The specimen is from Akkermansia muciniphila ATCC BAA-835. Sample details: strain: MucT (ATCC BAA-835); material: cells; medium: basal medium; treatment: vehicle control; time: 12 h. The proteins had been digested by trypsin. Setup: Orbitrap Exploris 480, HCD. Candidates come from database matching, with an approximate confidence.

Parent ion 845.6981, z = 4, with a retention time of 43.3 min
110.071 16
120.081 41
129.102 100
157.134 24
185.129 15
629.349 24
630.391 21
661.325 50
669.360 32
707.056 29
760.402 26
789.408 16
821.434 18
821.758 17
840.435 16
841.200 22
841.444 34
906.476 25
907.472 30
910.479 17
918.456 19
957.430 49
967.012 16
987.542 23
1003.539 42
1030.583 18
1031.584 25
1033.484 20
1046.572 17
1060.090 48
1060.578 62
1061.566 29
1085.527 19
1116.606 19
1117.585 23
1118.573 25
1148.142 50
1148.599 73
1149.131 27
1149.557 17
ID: GMRPSECPVKPGAIRELIAIIDDGTVSNNQAK [probable]
Modified residues: none
Molecular formula: C143H243N43O47S2
Calculated mass: 3378.7388 Da
Error: +7.2 ppm
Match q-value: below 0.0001
Protein match: Aspartyl/glutamyl-tRNA(Asn/Gln) amidotransferase subunit B (gatB, B2UMA7)
Protein positions: 369-400
Taxon: Akkermansia muciniphila
Matched peaks: 129.102 [y1-H2O], 661.325 [y6], 669.360 [b19(3+)], 707.056 [b20(3+)], 760.402 [y7], 821.434 [b23(3+)], 840.435 [b24(3+)], 841.200 [p-H2O(4+)], 841.444 [p-NH3(4+)], 918.456 [y9], 957.430 [b9], 1003.539 [b19(2+)], 1033.484 [y10], 1060.090 [b20(2+)], 1085.527 [b10], 1116.606 [b21(2+)]